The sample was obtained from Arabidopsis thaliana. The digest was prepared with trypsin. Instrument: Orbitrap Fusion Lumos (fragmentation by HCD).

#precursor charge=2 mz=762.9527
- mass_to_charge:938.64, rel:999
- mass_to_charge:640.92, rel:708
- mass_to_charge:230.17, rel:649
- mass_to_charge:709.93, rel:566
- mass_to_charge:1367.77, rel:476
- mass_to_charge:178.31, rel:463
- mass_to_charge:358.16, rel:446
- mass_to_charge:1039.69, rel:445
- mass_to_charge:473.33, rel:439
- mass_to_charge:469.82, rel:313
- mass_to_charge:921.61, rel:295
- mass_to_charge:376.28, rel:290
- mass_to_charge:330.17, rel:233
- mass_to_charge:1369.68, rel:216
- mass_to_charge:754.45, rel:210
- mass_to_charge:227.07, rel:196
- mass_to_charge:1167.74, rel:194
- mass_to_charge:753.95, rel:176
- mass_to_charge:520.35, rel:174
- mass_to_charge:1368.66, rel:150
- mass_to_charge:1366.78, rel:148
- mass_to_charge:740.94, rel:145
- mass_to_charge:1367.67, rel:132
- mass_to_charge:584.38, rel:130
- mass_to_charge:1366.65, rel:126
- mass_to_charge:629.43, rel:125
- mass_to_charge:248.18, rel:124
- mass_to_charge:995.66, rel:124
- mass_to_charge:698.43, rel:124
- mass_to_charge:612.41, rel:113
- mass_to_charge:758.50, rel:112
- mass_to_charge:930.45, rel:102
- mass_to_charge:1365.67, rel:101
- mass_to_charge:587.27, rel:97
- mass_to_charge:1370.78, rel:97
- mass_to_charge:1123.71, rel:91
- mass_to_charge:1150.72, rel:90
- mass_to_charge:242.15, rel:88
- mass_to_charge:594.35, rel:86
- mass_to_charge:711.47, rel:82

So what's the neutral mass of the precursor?
That works out to 1523.891 Da: (m/z − 1.00728) × 2.

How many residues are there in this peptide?
It has 11 residues.

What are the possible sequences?
[Acetyl]-SDLQTPLVRPK[TMT6plex]
Confidence in the match: 99%

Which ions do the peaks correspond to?
938.64: y6, 640.92: y9++, 230.17: cleaved tag, 358.16: b3, 1039.69: y7, 473.33: y2, 469.82: y6++, 921.61: y6-NH3, 376.28: y1, 330.17: a3, 754.45: p-NH3++, 227.07: b2-H2O, 1167.74: y8, 753.95: p-H2O++, 520.35: y7++, 584.38: y8++, 629.43: y3, 698.43: y10++, 612.41: y3-NH3, 587.27: b5, 1150.72: y8-NH3, 242.15: int. LQ, 711.47: y4-NH3

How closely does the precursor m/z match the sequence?
We calculate m/z 762.9510, so the error is +2.2 ppm.

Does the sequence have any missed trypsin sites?
The peptide contains none.

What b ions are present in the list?
b3 and b5.

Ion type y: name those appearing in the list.
y1, y2, y3, y6, y7, y8, y9 and y10.